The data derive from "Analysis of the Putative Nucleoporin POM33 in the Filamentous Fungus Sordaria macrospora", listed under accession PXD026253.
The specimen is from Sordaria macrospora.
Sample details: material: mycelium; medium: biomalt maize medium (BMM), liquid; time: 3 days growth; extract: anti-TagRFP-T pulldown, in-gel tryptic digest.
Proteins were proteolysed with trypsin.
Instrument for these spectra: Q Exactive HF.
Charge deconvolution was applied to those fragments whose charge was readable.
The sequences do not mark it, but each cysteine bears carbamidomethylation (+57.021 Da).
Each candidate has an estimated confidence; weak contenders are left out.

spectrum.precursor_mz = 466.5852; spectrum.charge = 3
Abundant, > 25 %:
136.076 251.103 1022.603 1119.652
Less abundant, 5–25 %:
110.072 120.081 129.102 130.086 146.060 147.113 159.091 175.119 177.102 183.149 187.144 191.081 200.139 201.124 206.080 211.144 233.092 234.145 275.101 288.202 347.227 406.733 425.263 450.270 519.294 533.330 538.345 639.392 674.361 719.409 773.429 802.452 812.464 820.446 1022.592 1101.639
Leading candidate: DYPPIAAHSVLSK
Probability: 99%
Modifications: none
Formula: C64H100N16O19
Monoisotopic mass: 1396.7351 Da
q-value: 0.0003
Protein match: Synaptobrevin homolog YKT6 (SMACR_01930, A0A8S8ZGL1)
Location: 83-95
Residues the ladder does not order: D1-Y2, P4-I5, A6-H8, S9-V10
Peak identities: 251.103 [a2], 1119.652 [y11], 136.076 [immonium Y], 1022.603 [y10], 812.464 [y8], 183.149 [internal PI-CO], 129.102 [y1-H2O], 147.113 [y1], 234.145 [y2], 110.072 [immonium H], 130.086 [y1-NH3], 533.330 [y5], 1101.639 [y11-H2O], 347.227 [y3], 211.144 [internal PI], 450.270 [internal PPIAA], 201.124 [internal LS], 406.733 [y8 2+]